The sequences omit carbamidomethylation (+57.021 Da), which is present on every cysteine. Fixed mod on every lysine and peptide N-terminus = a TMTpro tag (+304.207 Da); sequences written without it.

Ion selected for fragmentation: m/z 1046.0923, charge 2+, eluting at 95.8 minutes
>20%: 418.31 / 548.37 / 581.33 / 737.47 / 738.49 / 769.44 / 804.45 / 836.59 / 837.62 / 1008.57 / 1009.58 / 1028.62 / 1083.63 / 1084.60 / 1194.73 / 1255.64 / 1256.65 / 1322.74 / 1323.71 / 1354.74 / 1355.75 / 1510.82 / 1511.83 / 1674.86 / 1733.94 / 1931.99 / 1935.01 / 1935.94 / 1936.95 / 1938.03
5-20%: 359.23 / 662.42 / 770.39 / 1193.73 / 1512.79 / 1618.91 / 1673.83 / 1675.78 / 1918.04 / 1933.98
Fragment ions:
359.23	y3
769.44	y7
1083.63	y10
1255.64	y12
1354.74	y13
1510.82	y15
1673.83	y16
418.31	b1
581.33	b2
737.47	b4
836.59	b5
1008.57	b7
1322.74	b10
738.49	b4 isotope
770.39	y7 isotope
Best match: LYGVVGDSLNPVVDAIR
How sure: 90%
Modifications: only the fixed ones; Chemical formula: C88[13C]7H156N22[15N]2O28; Calculated mass: 2090.1696 Da; Error: +0.2 ppm; Matched intensity: 36%; Protein match: Pyruvate oxidase [ubiquinone, cytochrome] (KY5_6387, A0A291QIY2); Protein's organism: Streptomyces formicae; Measured neutral mass: 2090.170 Da; Order not shown by the fragments: G3-V4, G6-D7, S8-N10, P11-D14, A15-R17

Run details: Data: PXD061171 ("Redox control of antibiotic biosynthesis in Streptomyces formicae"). The origin of the sample is Streptomyces formicae. Experimental condition: material: whole-cell biomass; medium: SFM agar; time: 5 days growth. The digesting enzyme was trypsin. Measured on Orbitrap Eclipse (CID). MS2 resolution: low (0.5 m/z tolerance).